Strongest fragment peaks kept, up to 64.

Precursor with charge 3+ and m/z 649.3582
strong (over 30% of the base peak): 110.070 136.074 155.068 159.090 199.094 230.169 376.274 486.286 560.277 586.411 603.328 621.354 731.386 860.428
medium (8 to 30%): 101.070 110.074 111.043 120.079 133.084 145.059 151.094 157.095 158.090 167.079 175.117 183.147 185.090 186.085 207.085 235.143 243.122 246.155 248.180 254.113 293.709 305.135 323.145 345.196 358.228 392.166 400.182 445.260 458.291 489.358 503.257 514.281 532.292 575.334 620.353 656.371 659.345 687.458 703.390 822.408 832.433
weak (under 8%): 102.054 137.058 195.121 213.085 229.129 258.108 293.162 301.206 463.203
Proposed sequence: [+229.1629]-AGSSAQEPSSQTPLK[+229.1629]
Posterior probability: 0.99
Modifications: a TMT 6/10/11-plex tag on the N-terminus and a TMT 6/10/11-plex tag on K15; Formula: C77[13C]8H142N20[15N]2O29; Calculated monoisotopic mass: 1945.0522 Da; Precursor mass error: +0.3 ppm; Explained intensity: 46%; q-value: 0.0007; From protein: C-Jun-amino-terminal kinase-interacting protein 4 (Spag9, Q58A65); Species: Mus musculus; Residues whose order the peaks leave open: P8-Q11
Labelled peaks: y3 (586.411), y7-H2O++ (486.286), b7 (860.428), cleaved tag (230.169), y1 (376.274), b6 (731.386), b5 (603.328), b4 (532.292), b2 (358.228), y4 (687.458), y2 (489.358), y3++ (293.709), a7 (832.433), a6 (703.390), a5 (575.334), int. PSSQ (400.182), imm(Q) (101.070), b4-H2O (514.281), b3 (445.260), b1 (301.206), imm(E) (102.054)

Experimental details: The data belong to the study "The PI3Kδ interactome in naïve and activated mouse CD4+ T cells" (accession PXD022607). The specimen is from Mus musculus. Recorded for this sample: material: CD4+ T cell blasts; extract: streptavidin affinity purification; mixed: p110δ-AviTag vs control pull-down, unstimulated vs TCR-stimulated. The protein sample was treated with trypsin for digestion. Spectra were acquired by HCD fragmentation; the instrument was Q Exactive Plus.